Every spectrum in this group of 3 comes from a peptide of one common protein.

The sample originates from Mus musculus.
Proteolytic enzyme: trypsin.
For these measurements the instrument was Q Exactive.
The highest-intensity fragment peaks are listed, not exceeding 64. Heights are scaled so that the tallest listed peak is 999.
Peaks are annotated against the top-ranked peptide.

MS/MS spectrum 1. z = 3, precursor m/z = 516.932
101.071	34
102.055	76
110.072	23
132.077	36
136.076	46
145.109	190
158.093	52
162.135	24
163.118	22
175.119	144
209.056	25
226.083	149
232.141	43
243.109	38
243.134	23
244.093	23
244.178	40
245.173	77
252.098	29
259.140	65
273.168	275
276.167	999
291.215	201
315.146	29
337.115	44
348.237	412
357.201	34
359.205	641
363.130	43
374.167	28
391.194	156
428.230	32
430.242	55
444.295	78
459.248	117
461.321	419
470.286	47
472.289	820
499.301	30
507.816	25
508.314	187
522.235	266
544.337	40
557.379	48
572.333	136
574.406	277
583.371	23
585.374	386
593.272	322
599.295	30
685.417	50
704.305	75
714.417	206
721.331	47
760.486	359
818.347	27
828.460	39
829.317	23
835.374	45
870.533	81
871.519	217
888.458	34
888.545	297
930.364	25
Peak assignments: 276.167 is y2; 472.289 is b3; 359.205 is b2; 585.374 is b4; 593.272 is y5; 522.235 is y4; 714.417 is b5; 145.109 is tag ion; 391.194 is y3; 226.083 is internal-EN-H2O; 175.119 is y1; 444.295 is a3; 102.055 is imm(E); 704.305 is y6-NH3; 259.140 is y2-NH3; 158.093 is y1-NH3; 557.379 is a4; 721.331 is y6; 835.374 is y7; 244.178 is b1; 828.460 is b6; 243.109 is internal-NQ; 101.071 is imm(Q); 374.167 is y3-NH3; 818.347 is y7-NH3; 243.134 is internal-LE; 244.093 is internal-EN
Putative IDs:
1. [iTRAQ4plex]-VDILENQAMDTR	very strong, 99%

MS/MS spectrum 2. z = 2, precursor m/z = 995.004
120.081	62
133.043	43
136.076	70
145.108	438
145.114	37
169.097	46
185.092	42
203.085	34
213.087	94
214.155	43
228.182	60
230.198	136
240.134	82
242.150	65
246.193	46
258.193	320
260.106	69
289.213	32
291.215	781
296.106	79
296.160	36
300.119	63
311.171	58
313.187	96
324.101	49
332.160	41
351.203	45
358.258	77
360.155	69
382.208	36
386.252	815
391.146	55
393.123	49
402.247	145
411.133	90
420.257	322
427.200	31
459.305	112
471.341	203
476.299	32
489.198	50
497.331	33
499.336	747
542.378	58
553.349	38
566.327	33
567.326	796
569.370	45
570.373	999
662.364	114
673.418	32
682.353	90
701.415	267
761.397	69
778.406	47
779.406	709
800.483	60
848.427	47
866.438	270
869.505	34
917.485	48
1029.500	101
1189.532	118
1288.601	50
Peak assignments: 570.373 is b4; 386.252 is b2; 567.326 is y3; 291.215 is y1; 499.336 is b3; 779.406 is y5; 145.108 is tag ion; 420.257 is y2; 258.193 is b1; 866.438 is y6; 701.415 is b5; 471.341 is a3; 402.247 is y2-H2O; 230.198 is a1; 1189.532 is y8; 1029.500 is y7; 313.187 is internal-QLA; 213.087 is internal-PD; 682.353 is y4; 411.133 is internal-C[Carbamidomethyl]YS; 296.106 is internal-C[Carbamidomethyl]Y-CO; 358.258 is a2; 136.076 is imm(Y); 360.155 is internal-PDF; 761.397 is y5-H2O; 260.106 is internal-VC[Carbamidomethyl]; 242.150 is internal-QL; 300.119 is internal-SPD; 120.081 is imm(F); 800.483 is b6; 542.378 is a4; 391.146 is internal-MVC[Carbamidomethyl]; 1288.601 is y9; 489.198 is internal-PDFE; 324.101 is internal-C[Carbamidomethyl]Y; 393.123 is internal-C[Carbamidomethyl]YS-H2O; 848.427 is y6-H2O; 214.155 is internal-QL-CO; 133.043 is imm(C(cam)); 185.092 is internal-SP; 553.349 is b4-NH3; 203.085 is internal-AM; 673.418 is a5
Putative IDs:
1. [iTRAQ4plex]-IQLAMVC[Carbamidomethyl]YSPDFEK[iTRAQ4plex]	very strong, 99%

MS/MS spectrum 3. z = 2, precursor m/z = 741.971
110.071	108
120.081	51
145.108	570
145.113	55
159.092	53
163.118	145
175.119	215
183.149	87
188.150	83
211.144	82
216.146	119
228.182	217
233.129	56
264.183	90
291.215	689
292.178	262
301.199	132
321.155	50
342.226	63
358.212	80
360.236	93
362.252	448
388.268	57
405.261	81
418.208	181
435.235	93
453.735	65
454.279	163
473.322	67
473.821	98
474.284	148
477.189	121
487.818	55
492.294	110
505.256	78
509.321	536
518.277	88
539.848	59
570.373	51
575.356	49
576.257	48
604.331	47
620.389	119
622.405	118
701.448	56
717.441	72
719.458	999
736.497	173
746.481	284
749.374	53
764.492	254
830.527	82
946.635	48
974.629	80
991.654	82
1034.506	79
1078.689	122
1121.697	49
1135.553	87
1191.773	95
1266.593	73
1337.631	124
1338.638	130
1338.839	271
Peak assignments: 719.458 is y5; 291.215 is y1; 145.108 is tag ion; 509.321 is y3; 362.252 is y2; 746.481 is b4-H2O; 292.178 is b1; 764.492 is b4; 736.497 is a4; 474.284 is b3-H2O; 1078.689 is y7; 622.405 is y4; 492.294 is b3; 1191.773 is y8; 360.236 is y5++; 264.183 is a1; 183.149 is internal-PI-CO; 211.144 is internal-PI; 991.654 is y6; 405.261 is b2; 358.212 is internal-PIF; 974.629 is b6; 473.322 is internal-LSK[iTRAQ4plex]; 539.848 is y7++; 487.818 is b6++; 570.373 is internal-LSK[iTRAQ4plex]P; 120.081 is imm(F); 1121.697 is b7; 946.635 is a6
Putative IDs:
1. [iTRAQ4plex]-FLSK[iTRAQ4plex]PIFAK[iTRAQ4plex]	very strong, 99%

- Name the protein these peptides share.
  Glutathione S-transferase Mu 2 (Gstm2, P15626).

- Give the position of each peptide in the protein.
  VDILENQAMDTR (97-108), IQLAMVCYSPDFEK (109-122), FLSKPIFAK (203-211).

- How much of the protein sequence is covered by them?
  Covered: 35 of 218 residues = 16%.